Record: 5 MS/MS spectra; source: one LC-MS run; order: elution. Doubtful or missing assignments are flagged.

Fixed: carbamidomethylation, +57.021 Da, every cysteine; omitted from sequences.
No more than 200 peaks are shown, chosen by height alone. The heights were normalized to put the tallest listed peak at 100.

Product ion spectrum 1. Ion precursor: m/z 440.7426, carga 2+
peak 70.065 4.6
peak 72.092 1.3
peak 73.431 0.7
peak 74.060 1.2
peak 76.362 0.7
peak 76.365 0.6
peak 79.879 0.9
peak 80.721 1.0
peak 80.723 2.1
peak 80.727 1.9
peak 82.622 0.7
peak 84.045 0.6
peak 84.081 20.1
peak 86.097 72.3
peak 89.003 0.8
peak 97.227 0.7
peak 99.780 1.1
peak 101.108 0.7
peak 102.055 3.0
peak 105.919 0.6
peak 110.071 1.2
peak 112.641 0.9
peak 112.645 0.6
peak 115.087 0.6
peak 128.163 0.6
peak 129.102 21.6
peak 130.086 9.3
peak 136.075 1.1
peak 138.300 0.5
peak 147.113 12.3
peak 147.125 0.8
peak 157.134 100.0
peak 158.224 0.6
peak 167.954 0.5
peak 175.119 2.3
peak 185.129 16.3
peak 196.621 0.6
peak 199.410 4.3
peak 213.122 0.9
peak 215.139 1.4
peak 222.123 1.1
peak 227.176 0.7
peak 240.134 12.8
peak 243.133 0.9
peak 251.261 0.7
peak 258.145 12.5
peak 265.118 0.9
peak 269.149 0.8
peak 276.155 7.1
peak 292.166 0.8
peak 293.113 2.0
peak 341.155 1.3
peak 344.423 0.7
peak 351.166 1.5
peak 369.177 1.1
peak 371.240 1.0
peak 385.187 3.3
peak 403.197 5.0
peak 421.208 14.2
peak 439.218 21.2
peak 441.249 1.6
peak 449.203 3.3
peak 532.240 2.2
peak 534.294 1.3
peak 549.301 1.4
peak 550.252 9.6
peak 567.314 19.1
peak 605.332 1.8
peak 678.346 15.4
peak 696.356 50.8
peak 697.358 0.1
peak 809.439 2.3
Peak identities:
immonium E-H2O	84.045
immonium K-NH3	84.081
immonium L/I	86.097
immonium K	101.108
immonium E	102.055
y1-H2O+	129.102
y1-NH3+	130.086
immonium Y	136.075
y1+	147.113
a2+	157.134
b2+	185.129
b4-NH3++	213.122
int IE-CO	215.139
int IE	243.133
y2-H2O+	258.145
int YE-CO	265.118
y2+	276.155
int KY	292.166
int YE	293.113
y3-H2O+	421.208
int IEKY	534.294
y4-H2O+	549.301
int EKYE	550.252
y4+	567.314
b5+	605.332
y5-H2O+	678.346
y5+	696.356
y5+ iso1	697.358
y6+	809.439
Proposed sequence: AIEKYEK, probability 99%
Modifications: none
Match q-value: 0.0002

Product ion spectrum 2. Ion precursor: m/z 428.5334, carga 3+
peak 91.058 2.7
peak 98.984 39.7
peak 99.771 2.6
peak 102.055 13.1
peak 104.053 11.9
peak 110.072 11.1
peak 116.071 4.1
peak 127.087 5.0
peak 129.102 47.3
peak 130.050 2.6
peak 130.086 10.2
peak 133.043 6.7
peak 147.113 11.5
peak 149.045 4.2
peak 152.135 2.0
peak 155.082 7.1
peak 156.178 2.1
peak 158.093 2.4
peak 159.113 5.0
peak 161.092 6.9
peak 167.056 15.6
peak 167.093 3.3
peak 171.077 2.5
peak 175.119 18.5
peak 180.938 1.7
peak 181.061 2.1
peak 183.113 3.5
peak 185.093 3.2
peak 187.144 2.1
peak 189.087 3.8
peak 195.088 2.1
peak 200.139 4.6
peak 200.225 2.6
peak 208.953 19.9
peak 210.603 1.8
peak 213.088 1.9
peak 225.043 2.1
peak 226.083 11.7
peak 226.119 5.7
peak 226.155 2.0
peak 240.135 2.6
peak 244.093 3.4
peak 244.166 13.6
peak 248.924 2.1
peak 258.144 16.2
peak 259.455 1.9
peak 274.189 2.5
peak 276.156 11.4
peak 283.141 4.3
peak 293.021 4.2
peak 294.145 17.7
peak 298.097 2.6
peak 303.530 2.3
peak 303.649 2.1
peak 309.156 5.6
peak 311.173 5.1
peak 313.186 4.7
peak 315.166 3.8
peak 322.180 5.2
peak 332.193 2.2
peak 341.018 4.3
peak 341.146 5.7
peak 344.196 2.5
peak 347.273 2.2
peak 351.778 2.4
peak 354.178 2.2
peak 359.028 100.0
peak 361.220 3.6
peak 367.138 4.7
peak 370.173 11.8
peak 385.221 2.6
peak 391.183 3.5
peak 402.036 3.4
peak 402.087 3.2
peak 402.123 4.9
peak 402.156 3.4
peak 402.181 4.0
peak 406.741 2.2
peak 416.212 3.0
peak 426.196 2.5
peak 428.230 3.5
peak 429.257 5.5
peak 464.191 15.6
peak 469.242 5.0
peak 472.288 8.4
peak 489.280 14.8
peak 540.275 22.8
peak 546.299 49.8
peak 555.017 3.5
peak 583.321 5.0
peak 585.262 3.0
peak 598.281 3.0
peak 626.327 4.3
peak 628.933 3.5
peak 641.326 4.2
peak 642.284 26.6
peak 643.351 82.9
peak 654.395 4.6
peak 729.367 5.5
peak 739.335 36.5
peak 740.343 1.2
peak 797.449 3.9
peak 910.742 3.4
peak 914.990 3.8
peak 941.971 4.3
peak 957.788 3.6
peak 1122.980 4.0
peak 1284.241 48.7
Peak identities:
a1+	102.055
immonium H	110.072
y1-H2O+	129.102
y1-NH3+	130.086
y1+	147.113
b2-H2O+	226.083
b2+	244.093
y2-H2O+	258.144
y2+	276.156
y7++	370.173
y3+	391.183
y5+	585.262
y6+	642.284
y7+	739.335
y7+ iso1	740.343
Proposed sequence: ENITSPGGHDEK, probability 99%
Modifications: none
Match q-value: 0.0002
Likely interfering peptide: AKDPGATPGQSVR, 3+, precursor 428.56. Ions: y1+ 175.119, b2+ 200.139, y2+ 274.189, b3+ 315.166, y3+ 361.220, b5+ 469.242, y4+ 489.280, b6+ 540.275, y5+ 546.299, b7+ 641.326, y6+ 643.351

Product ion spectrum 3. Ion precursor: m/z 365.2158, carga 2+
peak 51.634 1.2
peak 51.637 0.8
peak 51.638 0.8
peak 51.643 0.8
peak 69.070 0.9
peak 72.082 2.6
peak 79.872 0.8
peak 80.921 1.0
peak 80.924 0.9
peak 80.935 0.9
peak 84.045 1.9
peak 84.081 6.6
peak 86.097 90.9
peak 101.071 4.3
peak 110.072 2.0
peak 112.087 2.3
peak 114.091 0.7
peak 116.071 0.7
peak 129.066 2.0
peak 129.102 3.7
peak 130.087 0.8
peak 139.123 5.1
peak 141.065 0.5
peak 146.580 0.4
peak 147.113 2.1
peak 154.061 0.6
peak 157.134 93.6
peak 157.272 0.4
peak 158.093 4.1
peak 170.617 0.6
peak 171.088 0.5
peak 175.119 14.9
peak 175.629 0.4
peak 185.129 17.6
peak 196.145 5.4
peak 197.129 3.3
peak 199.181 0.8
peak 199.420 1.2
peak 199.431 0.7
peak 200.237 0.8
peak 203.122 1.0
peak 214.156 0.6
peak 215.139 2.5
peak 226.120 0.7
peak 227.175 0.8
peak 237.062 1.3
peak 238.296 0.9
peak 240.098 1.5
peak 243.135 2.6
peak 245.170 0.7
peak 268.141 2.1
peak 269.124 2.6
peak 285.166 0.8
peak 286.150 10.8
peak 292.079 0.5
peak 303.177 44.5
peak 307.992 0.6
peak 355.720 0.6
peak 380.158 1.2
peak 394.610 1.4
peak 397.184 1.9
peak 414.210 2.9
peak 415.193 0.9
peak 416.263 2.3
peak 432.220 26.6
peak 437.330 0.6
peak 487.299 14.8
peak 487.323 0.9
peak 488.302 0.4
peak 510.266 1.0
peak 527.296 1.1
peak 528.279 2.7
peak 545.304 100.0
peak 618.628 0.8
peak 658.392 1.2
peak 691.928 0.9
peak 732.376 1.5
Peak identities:
immonium E-H2O	84.045
immonium L/I	86.097
int AG-CO	101.071
immonium R-NH3	112.087
int AG	129.066
a2+	157.134
y1-NH3+	158.093
y1+	175.119
b2+	185.129
int LI-CO	199.181
int IE-CO	215.139
int LI	227.175
int IE	243.135
y3-H2O+	285.166
y3-NH3+	286.150
y3+	303.177
y4-H2O+	414.210
y4-NH3+	415.193
y4+	432.220
y5-H2O+	527.296
y5-NH3+	528.279
y5+	545.304
y6+	658.392
Proposed sequence: ALIEAGR, probability 99%
Modifications: none
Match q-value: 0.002

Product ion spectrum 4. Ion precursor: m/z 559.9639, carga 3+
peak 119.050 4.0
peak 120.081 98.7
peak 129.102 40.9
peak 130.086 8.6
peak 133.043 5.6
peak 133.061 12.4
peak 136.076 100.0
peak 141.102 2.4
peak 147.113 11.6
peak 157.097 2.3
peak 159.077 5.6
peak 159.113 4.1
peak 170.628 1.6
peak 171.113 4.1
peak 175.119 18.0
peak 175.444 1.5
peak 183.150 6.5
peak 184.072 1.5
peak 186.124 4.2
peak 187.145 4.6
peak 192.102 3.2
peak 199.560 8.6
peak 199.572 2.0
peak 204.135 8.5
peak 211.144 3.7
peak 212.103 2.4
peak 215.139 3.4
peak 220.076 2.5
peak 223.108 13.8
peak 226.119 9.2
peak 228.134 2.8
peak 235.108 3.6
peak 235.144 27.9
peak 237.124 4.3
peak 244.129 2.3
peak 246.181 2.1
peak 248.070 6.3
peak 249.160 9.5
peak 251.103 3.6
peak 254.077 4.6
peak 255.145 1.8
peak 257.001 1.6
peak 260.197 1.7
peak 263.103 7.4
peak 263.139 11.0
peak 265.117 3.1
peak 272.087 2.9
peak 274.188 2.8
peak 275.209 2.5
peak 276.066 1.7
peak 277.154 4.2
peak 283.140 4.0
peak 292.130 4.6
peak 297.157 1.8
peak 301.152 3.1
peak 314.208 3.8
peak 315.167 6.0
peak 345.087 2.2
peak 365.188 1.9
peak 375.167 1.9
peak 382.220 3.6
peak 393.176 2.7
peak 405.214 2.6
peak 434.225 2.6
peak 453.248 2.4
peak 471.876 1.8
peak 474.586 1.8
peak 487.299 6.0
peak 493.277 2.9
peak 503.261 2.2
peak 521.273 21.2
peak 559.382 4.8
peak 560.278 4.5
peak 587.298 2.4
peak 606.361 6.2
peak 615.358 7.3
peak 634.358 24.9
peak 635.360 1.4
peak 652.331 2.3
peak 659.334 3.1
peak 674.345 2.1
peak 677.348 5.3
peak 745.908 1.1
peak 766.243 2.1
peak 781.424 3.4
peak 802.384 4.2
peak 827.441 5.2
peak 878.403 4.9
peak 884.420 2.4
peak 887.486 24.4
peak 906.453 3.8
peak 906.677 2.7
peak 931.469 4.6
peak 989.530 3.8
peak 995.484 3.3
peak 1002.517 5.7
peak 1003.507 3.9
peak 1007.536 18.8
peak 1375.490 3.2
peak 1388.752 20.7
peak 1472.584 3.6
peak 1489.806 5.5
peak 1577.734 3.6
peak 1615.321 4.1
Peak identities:
y1-H2O+	129.102
y1-NH3+	130.086
immonium Y	136.076
y1+	147.113
y2-H2O+	186.124
y2+	204.135
int GSV-H2O	226.119
int LGG	228.134
a2+	235.144
int GSV	244.129
b2+	263.139
int GGSV	301.152
y3-H2O+	315.167
y4+	434.225
y6-H2O+	659.334
y6+	677.348
y8+	887.486
y9+	1002.517
Proposed sequence: VYLGGSVDPIKDTEGK, probability 90%
Modifications: none
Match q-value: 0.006
Likely interfering peptide: KTGAYLFDCSYTPQRPGTHQVNVR, 5+, precursor 559.88. Ions: y1+ 175.119, y2+ 274.188, y4+ 487.299, b5+ 521.273, y5+ 615.358, b6+ 634.358, b7+ 781.424, y9+ 1007.536, y12+ 1388.752, y13+ 1489.806

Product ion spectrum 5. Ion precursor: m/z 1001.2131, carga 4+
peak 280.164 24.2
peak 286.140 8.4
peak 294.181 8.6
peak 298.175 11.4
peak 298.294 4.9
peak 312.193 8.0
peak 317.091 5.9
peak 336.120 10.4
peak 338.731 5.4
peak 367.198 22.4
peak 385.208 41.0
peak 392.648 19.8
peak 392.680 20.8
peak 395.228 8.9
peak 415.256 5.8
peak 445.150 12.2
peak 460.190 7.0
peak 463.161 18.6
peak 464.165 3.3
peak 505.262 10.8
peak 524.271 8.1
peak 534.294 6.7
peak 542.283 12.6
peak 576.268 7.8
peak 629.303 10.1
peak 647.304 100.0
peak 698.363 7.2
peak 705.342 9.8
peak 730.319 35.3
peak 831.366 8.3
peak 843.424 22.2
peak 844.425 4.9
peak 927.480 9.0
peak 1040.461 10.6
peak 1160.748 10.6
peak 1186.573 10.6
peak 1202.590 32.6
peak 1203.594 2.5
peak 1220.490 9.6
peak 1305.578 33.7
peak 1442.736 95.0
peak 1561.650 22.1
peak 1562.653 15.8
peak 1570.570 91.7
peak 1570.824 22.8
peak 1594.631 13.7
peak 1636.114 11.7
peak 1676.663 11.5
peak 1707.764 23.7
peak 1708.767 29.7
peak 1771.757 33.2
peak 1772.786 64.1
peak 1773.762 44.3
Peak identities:
b3-H2O+	317.091
b4-H2O+	445.150
b4+	463.161
b4+ iso1	464.165
y4+	505.262
y6+	705.342
b7+	730.319
b8+	831.366
y9-CH4SO+	1040.461
b12+	1305.578
y13+	1561.650
y13+ iso1	1562.653
Proposed sequence: CSSQPGLTYDPVPSLSPITTEPINLDDDM(+15.99)HAEQTEK, probability 60%; something unlisted, probability 40%

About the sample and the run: Sample origin: Schistosoma mansoni. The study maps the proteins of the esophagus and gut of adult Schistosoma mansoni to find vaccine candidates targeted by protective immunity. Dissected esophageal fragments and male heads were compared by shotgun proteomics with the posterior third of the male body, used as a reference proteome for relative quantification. Experimental condition: material: esophageal fragment; time: adult, 45 days after mouse infection. Protein cleavage by trypsin.